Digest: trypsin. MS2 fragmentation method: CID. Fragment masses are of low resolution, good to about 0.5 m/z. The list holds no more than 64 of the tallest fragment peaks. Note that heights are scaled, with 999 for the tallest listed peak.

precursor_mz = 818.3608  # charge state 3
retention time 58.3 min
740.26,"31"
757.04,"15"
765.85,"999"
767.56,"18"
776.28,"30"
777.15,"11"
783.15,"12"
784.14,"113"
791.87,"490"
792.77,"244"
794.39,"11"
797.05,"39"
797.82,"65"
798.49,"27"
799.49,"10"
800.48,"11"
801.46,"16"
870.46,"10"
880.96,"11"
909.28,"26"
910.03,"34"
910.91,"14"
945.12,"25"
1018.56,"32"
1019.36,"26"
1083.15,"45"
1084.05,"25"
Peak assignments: b12-18(2+) (740.26) | y16(2+) (945.12) | y17(2+) (1018.56) | y18(2+) (1083.15)
ID: [Carbamidomethyl]-AC[Carbamidomethyl]EFAGFQC[Carbamidomethyl]QIQFGPHNEQK
ID confidence: unlikely, 35%
Observed mass: 2452.061 Da